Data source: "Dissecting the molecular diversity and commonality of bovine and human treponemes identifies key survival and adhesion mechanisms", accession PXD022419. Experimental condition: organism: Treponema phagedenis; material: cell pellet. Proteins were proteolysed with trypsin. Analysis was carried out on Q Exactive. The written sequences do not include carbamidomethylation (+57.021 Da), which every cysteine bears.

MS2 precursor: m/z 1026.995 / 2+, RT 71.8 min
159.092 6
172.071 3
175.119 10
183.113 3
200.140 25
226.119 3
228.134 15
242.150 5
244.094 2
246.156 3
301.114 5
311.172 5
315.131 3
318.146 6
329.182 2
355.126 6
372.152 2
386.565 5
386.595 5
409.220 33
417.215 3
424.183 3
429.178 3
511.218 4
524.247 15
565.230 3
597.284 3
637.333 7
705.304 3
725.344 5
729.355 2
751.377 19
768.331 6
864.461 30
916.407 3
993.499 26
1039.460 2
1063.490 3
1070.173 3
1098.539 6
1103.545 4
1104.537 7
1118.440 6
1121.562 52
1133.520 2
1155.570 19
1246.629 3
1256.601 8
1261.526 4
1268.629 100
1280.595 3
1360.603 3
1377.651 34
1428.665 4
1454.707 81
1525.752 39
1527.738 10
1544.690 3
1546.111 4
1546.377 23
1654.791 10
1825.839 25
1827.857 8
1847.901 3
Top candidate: NIGNEAWFQELNIDYAR
How sure: almost certain, 99%
Alternatives: none found
Elemental formula: C92H133N25O29
Monoisotopic mass: 2051.9701 Da
Backbone bonds with an ion: 14 of 16
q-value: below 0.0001
Fragment matches:
m/z 159.092: Imm-W
m/z 172.071: internal GN
m/z 175.119: y1
m/z 200.140: a2
m/z 228.134: b2
m/z 244.094: internal NE
m/z 246.156: y2
m/z 301.114: internal GNE
m/z 315.131: internal NEA
m/z 372.152: internal GNEA
m/z 409.220: y3
m/z 511.218: b5-NH3
m/z 524.247: y4
m/z 637.333: y5
m/z 751.377: y6
m/z 768.331: b7-NH3
m/z 864.461: y7
m/z 993.499: y8
m/z 1103.545: y9-H2O
m/z 1104.537: y9-NH3
m/z 1121.562: y9
m/z 1268.629: y10
m/z 1454.707: y11
m/z 1525.752: y12
m/z 1654.791: y13
m/z 1825.839: y15